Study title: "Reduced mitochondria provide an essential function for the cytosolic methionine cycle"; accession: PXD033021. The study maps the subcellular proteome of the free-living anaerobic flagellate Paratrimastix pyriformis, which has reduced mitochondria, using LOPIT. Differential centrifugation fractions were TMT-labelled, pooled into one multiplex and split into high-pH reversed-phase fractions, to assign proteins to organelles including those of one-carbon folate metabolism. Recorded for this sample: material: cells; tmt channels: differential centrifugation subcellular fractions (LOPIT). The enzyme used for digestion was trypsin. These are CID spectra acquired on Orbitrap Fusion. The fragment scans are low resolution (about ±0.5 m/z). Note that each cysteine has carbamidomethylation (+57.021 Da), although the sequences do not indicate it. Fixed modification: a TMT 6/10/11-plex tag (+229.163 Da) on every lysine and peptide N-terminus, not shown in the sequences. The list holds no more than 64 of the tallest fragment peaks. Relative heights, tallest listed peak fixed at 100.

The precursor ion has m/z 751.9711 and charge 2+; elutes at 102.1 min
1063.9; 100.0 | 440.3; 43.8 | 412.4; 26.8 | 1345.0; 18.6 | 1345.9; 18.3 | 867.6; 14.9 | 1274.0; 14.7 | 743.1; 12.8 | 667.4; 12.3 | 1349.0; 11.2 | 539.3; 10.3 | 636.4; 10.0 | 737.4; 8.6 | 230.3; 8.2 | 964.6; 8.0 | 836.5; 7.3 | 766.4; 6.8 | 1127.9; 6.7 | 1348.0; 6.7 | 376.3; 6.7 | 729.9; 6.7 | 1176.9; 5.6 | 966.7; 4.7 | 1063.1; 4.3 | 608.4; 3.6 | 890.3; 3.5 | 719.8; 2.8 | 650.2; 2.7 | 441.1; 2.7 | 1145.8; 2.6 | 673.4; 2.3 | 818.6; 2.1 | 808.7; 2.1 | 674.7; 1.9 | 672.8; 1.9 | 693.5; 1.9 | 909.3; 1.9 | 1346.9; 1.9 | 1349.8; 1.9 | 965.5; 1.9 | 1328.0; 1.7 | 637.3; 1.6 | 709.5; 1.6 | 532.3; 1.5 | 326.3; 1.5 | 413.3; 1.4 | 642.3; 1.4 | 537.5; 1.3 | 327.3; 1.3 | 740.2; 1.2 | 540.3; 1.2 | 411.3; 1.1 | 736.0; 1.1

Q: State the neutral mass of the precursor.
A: A neutral mass of 1501.928 Da follows from (m/z − 1.00728) × 2.

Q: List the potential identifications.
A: PLPVTVQYK
Reliability: very strong

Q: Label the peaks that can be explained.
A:
mz,ion
376.3,y1+
412.4,a2+
440.3,b2+
539.3,y2+
540.3,y2+ 13C
608.4,a4+
636.4,b4+
637.3,b4+ 13C
667.4,y3+
737.4,b5+
743.1,p-H2O++
766.4,y4+
818.6,b6-H2O+
836.5,b6+
867.6,y5+
964.6,b7+
965.5,b7+ 13C
966.7,y6+
1063.9,y7+
1127.9,b8+
1176.9,y8+

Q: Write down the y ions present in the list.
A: y1, y2, y3, y4, y5, y6, y7 and y8.

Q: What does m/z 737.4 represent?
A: The peak at m/z 737.4 comes from b5+, that is, the first 5 residues (PLPVT), charge 1+.